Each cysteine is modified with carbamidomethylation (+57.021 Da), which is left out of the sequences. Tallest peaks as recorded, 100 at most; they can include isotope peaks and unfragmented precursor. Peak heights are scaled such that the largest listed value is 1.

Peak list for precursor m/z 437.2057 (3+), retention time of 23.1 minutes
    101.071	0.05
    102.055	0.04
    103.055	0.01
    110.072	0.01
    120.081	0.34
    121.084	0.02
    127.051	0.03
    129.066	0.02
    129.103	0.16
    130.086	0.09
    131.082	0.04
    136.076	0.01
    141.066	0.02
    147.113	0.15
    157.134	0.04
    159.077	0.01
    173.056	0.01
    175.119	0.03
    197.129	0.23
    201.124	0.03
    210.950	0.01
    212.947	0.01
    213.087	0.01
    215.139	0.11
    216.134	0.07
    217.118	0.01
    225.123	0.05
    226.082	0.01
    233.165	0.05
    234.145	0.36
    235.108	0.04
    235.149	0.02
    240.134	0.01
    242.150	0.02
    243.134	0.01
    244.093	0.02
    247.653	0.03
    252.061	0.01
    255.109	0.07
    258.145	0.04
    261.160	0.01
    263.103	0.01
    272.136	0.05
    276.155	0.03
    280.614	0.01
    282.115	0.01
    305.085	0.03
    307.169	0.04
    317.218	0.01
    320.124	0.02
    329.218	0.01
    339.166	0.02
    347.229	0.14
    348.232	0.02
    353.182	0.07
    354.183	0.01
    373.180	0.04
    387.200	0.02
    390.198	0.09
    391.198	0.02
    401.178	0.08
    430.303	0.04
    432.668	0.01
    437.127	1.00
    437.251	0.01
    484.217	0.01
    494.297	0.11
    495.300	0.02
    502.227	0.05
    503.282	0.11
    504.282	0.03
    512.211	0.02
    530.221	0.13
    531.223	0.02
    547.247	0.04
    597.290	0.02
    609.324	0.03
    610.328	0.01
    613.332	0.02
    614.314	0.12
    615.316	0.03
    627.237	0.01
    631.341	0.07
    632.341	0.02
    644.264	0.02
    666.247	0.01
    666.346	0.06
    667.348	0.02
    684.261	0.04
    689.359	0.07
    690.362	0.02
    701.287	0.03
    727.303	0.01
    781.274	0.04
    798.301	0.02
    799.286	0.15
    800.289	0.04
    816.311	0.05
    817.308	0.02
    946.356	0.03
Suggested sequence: DREENGDFISK
ID confidence: near certain, 99%
Modifications: none | Molecular formula: C54H84N16O22 | Calculated mass: 1308.5946 Da | Matched intensity: 49% | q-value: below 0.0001 | Measured neutral mass: 1308.595 Da | Residues whose order the peaks leave open: D1-R2
Assigned peaks: 234.145 y2 | 120.081 F immonium | 129.103 y1-H2O | 799.286 b7-NH3 | 147.113 y1 | 347.229 y3 | 530.221 b4 | 494.297 y4 | 130.086 y1-NH3 | 401.178 b3 | 255.109 b2-NH3 | 216.134 y2-H2O | 666.346 y6 | 816.311 b7 | 272.136 b2 | 233.165 int FI-CO | 502.227 a4 | 800.289 b7-NH3 M+1 | 373.180 a3 | 684.261 b6-NH3 | 102.055 E immonium | 235.108 int DF-CO | 609.324 y5 | 247.653 y4++ | 701.287 b6 | 946.356 b8-NH3 | 201.124 int IS | 817.308 b7 M+1 | 495.300 y4 M+1 | 235.149 y2 M+1 | 531.223 b4 M+1 | 644.264 b5 | 667.348 y6 M+1 | 798.301 b7-H2O | 512.211 b4-H2O | 121.084 F immonium M+1 | 320.124 int GDF | 348.232 y3 M+1 | 244.093 int EN | 261.160 int FI | 217.118 y2-NH3 | 226.082 int EN-H2O | 329.218 y3-H2O | 263.103 int DF | 610.328 y5 M+1 | 627.237 b5-NH3 | 173.056 int GD

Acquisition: The sample: organism: Arabidopsis thaliana; strain: Col-0; material: purified chloroplasts from rosette leaves; time: about 9 weeks after sowing; medium: potting mix, short day (10 h light); extract: PreOmics iST lysis, S-trap tryptic digest. The digest was prepared with trypsin. Mass spectrometer: Q Exactive HF. Fragmentation method: HCD.